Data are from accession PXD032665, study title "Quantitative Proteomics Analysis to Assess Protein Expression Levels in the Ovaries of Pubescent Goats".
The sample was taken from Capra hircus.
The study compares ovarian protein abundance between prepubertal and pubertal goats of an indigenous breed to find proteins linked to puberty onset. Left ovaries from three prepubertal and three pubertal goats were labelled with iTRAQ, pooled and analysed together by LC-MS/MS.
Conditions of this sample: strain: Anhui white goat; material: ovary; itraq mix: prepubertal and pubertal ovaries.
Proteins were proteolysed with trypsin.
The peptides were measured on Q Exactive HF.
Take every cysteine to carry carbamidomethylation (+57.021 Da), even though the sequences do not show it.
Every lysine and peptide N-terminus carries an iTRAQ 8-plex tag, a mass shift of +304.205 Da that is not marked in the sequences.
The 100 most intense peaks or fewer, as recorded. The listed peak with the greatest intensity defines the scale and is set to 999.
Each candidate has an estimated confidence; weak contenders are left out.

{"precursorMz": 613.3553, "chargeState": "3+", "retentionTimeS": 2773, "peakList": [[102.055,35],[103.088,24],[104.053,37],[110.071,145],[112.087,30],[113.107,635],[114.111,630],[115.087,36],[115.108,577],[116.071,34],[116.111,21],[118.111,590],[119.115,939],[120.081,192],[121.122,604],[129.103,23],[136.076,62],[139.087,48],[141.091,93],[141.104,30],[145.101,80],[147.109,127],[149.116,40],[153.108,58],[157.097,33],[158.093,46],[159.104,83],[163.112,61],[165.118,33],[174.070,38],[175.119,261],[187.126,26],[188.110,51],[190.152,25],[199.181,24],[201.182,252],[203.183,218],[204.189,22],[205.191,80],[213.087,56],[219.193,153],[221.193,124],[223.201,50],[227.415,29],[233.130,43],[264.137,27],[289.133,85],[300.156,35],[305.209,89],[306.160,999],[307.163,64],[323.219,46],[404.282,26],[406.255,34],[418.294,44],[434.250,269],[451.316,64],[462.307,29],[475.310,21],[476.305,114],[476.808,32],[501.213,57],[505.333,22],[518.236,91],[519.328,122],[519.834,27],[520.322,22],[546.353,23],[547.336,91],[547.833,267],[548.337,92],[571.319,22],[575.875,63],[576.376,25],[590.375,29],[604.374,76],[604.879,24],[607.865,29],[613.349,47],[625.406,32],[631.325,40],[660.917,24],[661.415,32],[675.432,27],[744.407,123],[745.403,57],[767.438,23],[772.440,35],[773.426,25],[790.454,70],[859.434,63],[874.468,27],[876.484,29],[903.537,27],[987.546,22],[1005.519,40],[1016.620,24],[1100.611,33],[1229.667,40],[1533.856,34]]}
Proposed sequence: EIKDLLPDMR, probability 99%
Formula: C67[13C]14H140N20[15N]2O23S; Calculated monoisotopic mass: 1837.0593 Da; Precursor mass error: -8.3 ppm; Intensity explained: 65%; Precursor neutral mass: 1837.044 Da; Order not shown by the fragments: P7-D8
Fragment assignments:
306.160: y2
119.115: reporter ion
113.107: reporter ion
114.111: reporter ion
121.122: reporter ion
118.111: reporter ion
115.108: reporter ion
434.250: b1
547.833: b4^2
175.119: y1
744.407: y6
548.337: b4^2+i
518.236: y4
547.336: b2
305.209: cleaved tag
289.133: y2-NH3
604.374: b5^2
307.163: y2+i
859.434: y7
501.213: y4-NH3
213.087: internal-PD
158.093: y1-NH3
631.325: y5
104.053: immonium M
102.055: immonium E
406.255: a1
661.415: internal-IKD
112.087: immonium R-NH3
660.917: b6^2
604.879: b5^2+i
116.111: reporter ion